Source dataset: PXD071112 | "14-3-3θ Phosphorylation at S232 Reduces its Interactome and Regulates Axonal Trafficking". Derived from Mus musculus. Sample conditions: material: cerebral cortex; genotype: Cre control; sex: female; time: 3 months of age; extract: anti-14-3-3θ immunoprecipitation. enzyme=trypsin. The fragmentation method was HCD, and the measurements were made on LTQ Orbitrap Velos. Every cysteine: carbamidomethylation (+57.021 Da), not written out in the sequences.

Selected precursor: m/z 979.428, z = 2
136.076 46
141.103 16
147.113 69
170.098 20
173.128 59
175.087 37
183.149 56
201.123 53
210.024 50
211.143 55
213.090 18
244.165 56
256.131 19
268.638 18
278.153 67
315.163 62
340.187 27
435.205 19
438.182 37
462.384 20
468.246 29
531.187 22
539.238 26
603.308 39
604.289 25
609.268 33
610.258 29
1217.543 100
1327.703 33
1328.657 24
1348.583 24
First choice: [Delta:H(2)C(2)]-LAEQAERYDDMATCMK
Reliability: 0.85
Calculated mass: 1956.8380 Da; Intensity explained: 48%; Cleavages seen: 9 of 15; Neutral mass: 1956.841 Da; Stretches of unproven order: L1-A2, A5-D10
Marked peaks:
- 147.113: y1
- 278.153: y2
- 438.182: y3
- 539.238: y4
- 211.143: b2
- 340.187: b3
- 468.246: b4
- 1217.543: b10
- 609.268: b10++
- 1348.583: b11
- 183.149: a2
- 136.076: Imm-Y